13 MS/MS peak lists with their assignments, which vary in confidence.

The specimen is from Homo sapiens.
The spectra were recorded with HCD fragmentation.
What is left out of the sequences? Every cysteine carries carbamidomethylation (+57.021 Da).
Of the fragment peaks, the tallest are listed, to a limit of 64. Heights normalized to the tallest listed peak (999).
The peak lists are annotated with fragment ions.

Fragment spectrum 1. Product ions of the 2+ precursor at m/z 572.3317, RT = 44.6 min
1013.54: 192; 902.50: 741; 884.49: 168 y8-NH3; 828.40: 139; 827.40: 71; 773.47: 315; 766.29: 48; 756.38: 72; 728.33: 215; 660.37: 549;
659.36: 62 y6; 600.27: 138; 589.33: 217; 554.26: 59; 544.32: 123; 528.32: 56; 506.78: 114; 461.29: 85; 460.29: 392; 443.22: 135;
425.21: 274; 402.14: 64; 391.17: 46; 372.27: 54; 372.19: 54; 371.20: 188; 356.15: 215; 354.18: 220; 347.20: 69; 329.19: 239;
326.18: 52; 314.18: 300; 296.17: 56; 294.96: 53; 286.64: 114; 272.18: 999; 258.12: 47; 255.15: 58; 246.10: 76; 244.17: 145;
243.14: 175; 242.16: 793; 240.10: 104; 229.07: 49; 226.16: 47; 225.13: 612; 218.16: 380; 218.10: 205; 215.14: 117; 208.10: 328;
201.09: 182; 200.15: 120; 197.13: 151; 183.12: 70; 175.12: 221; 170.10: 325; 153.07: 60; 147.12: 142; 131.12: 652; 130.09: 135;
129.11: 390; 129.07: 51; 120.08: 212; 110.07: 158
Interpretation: KLELAELQAK isolated at M+1 (long shot, 35%); alternatively KLELAELQ(+0.98)AK (long shot, 25%)

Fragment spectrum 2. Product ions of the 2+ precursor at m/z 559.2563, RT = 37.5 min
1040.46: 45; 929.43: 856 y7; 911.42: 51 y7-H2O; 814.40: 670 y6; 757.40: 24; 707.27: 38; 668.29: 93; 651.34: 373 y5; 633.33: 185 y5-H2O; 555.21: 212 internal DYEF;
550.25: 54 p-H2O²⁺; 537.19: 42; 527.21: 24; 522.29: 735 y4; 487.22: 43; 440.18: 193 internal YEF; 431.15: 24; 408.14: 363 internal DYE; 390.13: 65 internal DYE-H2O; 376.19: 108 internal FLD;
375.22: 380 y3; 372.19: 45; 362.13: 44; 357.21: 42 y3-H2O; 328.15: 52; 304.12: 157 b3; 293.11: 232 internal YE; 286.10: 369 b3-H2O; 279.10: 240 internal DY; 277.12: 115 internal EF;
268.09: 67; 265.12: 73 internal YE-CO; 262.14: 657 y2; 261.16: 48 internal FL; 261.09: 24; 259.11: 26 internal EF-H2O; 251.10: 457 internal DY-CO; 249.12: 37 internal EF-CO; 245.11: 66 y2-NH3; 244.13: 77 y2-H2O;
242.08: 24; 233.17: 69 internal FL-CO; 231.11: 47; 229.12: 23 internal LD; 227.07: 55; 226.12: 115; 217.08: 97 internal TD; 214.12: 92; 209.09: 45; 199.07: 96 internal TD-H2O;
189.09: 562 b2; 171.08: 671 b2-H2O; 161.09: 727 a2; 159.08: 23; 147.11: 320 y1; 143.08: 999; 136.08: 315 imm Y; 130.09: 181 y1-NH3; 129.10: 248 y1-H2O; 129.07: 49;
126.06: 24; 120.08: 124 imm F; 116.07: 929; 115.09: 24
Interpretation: STDYEFLDK (near certain, 99%)
Modifications: none | Matched intensity: 77%

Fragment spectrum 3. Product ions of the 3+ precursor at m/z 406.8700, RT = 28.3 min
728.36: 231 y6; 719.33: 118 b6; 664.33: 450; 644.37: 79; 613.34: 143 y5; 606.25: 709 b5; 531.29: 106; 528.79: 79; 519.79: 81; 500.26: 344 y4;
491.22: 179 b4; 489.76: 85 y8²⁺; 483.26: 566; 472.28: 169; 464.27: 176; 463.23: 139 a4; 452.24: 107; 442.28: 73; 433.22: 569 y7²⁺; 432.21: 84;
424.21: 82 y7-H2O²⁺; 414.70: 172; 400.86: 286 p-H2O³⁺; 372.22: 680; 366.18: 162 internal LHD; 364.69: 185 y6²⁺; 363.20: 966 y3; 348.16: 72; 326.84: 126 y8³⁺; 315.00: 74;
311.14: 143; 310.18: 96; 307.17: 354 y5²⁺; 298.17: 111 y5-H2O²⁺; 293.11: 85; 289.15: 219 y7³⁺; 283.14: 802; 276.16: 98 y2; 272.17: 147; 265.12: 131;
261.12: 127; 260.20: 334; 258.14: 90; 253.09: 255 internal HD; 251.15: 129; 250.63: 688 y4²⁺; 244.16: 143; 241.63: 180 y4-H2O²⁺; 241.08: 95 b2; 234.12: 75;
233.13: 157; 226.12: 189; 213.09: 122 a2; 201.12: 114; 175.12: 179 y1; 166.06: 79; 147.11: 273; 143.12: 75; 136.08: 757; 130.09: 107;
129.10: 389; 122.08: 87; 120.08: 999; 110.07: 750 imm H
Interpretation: (-17.03)-QELHDIHSTR (very likely, 90%)
Modifications: cyclisation to pyroglutamate on the N-terminus | Matched intensity: 46%

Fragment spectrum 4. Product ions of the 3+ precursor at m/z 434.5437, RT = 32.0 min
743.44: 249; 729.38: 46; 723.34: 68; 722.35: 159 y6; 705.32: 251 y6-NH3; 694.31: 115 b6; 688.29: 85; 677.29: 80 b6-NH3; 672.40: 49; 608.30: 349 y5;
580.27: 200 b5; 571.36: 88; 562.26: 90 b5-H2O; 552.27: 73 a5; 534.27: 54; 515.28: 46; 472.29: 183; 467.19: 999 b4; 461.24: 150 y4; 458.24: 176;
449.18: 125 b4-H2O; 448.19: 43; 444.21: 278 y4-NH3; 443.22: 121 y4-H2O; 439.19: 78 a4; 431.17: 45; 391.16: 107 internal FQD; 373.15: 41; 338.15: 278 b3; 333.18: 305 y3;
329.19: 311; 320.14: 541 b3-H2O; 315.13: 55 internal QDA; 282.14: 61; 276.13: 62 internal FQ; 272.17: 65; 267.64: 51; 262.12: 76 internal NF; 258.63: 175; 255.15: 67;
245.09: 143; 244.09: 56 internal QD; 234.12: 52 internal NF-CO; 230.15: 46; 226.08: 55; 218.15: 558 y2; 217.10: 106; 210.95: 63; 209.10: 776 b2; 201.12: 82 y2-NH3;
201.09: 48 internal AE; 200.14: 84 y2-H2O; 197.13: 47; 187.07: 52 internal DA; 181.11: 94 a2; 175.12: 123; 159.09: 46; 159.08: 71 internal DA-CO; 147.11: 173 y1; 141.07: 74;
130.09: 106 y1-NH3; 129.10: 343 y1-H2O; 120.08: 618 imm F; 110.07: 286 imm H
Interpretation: HAEELNFQDAK (near certain, 99%)
Modifications: none | Matched intensity: 75%

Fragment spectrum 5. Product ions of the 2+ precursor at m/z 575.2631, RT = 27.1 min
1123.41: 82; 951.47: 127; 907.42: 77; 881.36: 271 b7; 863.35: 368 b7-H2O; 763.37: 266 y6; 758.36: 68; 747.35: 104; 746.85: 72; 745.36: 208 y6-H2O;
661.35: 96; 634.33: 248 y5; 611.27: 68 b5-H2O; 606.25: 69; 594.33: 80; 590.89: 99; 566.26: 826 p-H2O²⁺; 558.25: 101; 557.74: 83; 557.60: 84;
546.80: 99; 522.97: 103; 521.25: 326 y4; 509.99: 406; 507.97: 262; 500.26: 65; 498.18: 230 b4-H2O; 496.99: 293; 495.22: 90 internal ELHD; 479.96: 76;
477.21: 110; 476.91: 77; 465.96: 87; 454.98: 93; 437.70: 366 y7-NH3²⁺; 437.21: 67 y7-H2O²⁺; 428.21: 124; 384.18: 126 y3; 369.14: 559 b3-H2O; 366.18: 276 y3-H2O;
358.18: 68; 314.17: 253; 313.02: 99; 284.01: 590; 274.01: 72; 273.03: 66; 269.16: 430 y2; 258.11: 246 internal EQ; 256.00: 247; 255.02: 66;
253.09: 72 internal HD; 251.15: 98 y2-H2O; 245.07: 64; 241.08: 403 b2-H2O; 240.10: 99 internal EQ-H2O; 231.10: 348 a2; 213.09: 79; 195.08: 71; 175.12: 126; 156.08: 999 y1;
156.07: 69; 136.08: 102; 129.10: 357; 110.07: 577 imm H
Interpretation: EEQELHDIH (near certain, 99%)
Modifications: none | Matched intensity: 59%

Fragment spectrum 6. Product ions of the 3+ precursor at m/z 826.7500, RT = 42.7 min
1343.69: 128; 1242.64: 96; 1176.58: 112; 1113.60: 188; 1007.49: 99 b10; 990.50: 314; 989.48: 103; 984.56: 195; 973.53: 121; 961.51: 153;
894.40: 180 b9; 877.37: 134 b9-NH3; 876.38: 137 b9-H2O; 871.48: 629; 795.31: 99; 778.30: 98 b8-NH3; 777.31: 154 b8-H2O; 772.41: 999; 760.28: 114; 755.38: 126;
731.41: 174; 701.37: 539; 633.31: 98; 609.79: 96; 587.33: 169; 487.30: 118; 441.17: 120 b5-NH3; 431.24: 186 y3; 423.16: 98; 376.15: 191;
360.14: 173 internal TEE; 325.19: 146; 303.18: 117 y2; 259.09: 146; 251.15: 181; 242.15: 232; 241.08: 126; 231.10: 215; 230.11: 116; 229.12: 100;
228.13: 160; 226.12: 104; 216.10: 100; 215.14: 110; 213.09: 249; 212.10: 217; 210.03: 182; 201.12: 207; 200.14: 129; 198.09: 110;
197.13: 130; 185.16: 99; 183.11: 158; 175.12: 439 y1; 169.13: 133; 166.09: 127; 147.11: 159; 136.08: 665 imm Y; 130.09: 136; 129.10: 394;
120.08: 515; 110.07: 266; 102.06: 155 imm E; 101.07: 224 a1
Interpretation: QGGSQSSYVLQTEELVVNKQQR (very likely, 90%)
Modifications: none | Matched intensity: 23%

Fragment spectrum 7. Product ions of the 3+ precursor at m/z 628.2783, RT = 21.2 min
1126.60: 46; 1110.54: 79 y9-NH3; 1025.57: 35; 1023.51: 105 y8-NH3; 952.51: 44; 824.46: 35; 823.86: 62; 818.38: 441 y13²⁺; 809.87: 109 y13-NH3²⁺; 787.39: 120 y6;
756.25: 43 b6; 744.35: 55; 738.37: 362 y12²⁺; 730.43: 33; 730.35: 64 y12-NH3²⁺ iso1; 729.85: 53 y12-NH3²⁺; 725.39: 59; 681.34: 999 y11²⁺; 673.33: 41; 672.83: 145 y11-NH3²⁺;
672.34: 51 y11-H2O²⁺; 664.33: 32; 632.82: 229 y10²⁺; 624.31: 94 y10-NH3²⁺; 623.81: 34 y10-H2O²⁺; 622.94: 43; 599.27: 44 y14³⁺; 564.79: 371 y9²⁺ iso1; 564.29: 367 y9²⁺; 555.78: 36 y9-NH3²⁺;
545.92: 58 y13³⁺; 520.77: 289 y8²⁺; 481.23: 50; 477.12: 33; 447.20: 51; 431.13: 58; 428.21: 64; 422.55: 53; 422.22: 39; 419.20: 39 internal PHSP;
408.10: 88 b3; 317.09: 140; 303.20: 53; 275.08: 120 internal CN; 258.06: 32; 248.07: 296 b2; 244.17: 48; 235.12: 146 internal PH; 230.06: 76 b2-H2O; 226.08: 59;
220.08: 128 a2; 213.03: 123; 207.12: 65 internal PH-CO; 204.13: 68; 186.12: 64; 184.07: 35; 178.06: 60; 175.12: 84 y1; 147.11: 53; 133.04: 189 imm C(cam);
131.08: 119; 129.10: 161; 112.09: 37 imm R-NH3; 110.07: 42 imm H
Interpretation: SCCNPHSPRPCLQNR (near certain, 99%)
Modifications: only the fixed ones | Matched intensity: 75%
Likely co-fragmented peptide: KTGPAAAQVQVGK/2 at m/z 627.86, with y1 147.11, y2 204.13, y3 303.20, b8 725.39, b9 824.46, b10 952.51, y11 1025.57

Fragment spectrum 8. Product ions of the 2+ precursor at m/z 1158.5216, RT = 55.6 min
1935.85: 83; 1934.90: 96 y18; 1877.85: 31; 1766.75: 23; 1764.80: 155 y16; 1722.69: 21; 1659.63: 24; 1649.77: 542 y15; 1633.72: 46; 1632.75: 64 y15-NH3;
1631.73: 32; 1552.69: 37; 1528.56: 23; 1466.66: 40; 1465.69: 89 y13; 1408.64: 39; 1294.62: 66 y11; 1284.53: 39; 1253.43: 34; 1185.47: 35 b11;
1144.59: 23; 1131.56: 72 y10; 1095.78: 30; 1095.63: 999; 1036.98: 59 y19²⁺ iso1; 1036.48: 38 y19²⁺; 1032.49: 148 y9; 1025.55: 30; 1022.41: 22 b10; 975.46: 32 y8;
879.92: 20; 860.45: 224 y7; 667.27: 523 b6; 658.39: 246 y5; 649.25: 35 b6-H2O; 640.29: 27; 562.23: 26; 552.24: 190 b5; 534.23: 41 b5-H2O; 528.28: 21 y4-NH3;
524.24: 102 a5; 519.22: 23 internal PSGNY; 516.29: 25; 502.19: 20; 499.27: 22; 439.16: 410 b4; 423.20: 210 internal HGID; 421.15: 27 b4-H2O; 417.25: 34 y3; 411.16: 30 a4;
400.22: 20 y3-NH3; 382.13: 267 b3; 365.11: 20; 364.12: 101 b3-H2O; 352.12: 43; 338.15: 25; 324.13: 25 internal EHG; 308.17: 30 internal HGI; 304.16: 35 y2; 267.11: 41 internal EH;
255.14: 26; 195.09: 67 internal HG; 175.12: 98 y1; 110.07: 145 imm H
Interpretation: DEHGIDPSGNYVGDSDLQLER (near certain, 99%)
Modifications: none | Matched intensity: 71%

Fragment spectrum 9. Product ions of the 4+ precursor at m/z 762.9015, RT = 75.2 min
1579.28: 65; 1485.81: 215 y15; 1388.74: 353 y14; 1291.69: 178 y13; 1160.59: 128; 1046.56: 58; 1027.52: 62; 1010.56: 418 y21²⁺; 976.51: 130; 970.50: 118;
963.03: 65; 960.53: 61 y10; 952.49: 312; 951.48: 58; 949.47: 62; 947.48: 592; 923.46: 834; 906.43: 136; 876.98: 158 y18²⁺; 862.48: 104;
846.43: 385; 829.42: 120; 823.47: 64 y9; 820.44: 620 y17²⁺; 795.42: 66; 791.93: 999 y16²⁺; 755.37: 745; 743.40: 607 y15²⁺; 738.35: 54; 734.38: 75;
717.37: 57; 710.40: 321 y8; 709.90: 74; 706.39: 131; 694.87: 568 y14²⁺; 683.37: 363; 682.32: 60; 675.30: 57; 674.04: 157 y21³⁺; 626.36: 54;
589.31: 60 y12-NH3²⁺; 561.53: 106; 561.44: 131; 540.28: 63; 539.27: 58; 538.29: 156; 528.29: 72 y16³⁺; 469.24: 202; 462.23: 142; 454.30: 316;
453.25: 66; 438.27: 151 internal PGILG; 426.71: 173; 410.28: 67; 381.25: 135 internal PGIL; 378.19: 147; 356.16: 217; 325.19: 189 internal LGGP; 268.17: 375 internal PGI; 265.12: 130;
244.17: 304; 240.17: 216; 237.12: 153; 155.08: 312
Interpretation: (+42.01)-M(+15.99)LQQSTNPAPGILGPPPPSFHLGGPAVGPR (very likely, 90%)
Modifications: acetylation on the N-terminus and oxidation on M1 | Matched intensity: 42%

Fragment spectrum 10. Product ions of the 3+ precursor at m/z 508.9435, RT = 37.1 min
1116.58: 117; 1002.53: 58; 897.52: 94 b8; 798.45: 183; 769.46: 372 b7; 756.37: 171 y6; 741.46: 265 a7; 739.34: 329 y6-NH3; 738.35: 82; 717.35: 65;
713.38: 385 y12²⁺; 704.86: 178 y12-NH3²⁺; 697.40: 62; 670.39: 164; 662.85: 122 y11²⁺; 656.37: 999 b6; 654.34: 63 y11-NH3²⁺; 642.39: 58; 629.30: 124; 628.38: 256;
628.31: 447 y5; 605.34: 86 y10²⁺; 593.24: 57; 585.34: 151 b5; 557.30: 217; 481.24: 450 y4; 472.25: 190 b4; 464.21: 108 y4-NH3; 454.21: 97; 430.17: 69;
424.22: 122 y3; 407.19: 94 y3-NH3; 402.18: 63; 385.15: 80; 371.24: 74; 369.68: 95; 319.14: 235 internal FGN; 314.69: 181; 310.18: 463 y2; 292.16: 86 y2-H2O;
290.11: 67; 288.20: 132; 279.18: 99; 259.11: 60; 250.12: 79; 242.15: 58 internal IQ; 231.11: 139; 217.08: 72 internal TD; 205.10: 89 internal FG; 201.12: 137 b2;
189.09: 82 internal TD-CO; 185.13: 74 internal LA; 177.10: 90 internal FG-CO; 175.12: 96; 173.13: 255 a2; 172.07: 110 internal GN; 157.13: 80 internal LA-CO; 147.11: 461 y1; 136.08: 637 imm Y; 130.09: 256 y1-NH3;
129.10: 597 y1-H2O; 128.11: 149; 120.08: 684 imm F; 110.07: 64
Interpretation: VTDRLAIQFGNYK (near certain, 99%)
Modifications: none | Matched intensity: 75%

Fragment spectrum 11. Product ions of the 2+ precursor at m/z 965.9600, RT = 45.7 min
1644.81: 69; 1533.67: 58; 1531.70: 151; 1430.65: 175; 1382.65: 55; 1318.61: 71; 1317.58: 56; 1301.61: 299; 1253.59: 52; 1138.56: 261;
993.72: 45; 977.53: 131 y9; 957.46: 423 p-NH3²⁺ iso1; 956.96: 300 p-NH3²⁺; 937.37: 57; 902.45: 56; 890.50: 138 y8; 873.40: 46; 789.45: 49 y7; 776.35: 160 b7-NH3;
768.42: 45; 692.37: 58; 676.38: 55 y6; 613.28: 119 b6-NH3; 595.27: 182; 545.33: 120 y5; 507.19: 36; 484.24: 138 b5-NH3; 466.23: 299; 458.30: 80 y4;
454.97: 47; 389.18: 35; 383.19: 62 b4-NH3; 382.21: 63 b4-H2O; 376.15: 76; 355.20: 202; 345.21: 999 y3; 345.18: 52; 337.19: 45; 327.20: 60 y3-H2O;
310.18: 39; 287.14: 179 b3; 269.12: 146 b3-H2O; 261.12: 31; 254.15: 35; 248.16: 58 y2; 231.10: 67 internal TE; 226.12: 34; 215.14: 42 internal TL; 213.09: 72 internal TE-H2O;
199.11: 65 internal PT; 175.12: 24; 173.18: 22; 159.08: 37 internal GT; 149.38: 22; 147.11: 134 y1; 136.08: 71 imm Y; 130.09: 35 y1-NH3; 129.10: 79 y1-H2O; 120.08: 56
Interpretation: QGTLTEYCSTLMSLPTK isolated at M+1 (very likely, 90%)
Modifications: only the fixed ones | Matched intensity: 58%

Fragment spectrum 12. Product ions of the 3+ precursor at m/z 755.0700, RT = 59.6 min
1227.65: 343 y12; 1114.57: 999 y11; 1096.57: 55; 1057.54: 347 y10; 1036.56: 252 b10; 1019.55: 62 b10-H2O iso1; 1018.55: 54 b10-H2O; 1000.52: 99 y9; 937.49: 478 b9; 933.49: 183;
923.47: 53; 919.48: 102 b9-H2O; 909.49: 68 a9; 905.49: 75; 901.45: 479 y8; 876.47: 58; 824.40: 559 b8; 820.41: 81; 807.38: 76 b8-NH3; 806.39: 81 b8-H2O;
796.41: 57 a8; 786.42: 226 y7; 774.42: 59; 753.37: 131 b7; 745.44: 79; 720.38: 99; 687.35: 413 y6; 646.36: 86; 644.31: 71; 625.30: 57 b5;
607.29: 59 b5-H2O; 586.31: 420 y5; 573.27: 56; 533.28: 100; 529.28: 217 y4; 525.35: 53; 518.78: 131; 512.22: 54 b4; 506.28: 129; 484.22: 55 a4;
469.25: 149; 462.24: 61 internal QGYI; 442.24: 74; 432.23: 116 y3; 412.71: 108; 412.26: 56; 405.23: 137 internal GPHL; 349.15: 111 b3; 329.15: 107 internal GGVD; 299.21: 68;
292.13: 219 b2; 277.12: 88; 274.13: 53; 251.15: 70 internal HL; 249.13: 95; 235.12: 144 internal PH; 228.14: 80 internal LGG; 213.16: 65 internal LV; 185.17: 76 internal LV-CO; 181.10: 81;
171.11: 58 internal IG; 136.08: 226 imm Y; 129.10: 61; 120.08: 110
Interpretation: YQGYIGAALVLGGVDVTGPHLY (near certain, 99%)
Modifications: none | Matched intensity: 76%

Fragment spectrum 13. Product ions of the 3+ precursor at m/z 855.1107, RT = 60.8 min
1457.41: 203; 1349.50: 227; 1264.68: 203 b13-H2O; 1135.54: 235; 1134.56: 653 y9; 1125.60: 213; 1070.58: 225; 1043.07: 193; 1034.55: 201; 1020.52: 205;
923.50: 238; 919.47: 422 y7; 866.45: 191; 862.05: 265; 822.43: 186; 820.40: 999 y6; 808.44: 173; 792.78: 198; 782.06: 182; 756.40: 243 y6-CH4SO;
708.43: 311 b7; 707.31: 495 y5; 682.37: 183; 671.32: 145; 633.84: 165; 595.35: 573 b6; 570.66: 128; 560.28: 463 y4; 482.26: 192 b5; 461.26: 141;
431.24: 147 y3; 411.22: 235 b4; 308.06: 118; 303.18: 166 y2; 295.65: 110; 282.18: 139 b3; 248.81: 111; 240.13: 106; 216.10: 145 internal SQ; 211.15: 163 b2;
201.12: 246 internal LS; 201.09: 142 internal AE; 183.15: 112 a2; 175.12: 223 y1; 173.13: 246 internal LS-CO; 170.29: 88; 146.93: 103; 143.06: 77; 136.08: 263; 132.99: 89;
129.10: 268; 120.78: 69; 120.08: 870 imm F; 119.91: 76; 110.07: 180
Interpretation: PLAEALLSGSLETFSQVLM(+15.99)EQQR (near certain, 99%)
Modifications: oxidation on M19 | Matched intensity: 57%